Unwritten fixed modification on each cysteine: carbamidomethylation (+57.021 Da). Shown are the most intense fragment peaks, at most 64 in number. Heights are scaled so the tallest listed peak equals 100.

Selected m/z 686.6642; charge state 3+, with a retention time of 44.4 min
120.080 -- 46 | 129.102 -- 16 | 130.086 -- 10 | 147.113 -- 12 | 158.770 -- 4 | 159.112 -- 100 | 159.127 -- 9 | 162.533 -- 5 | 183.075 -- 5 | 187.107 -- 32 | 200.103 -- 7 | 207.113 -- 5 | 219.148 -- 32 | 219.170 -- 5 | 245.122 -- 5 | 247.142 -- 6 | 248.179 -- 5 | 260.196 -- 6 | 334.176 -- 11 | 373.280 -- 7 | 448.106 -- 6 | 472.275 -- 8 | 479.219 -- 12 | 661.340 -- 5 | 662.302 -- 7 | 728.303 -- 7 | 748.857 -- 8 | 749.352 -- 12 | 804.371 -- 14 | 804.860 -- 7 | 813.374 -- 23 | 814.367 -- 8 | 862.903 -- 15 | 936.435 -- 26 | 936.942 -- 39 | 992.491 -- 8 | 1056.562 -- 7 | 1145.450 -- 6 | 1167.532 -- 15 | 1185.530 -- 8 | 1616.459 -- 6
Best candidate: SVFVENSKCDEFNELLK
Posterior probability: 0.99
Mods: only the fixed ones | Error: -3.3 ppm | Backbone bonds with an ion: 8 of 16 | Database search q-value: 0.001 | Taxon: Caenorhabditis elegans
Ions assigned:
120.08	immonium F
129.10	y1-18
130.09	y1-17
147.11	y1
159.11	a2
187.11	b2
219.15	internal VF-28
247.14	internal VF
260.20	y2
334.18	b3
373.28	y3
748.86	y12^2+
749.35	y12^2+ M+1
804.37	y13-18^2+
804.86	y13-17^2+
813.37	y13^2+
862.90	y14^2+
936.44	y15^2+
936.94	y15^2+ M+1
1167.53	y9

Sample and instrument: The sample comes from Caenorhabditis elegans. Recorded for this sample: material: embryos; treatment: heat stress (26 °C); extract: GFP-Trap immunoprecipitation. enzyme=trypsin. Spectra from Orbitrap Exploris 480, fragmentation method HCD.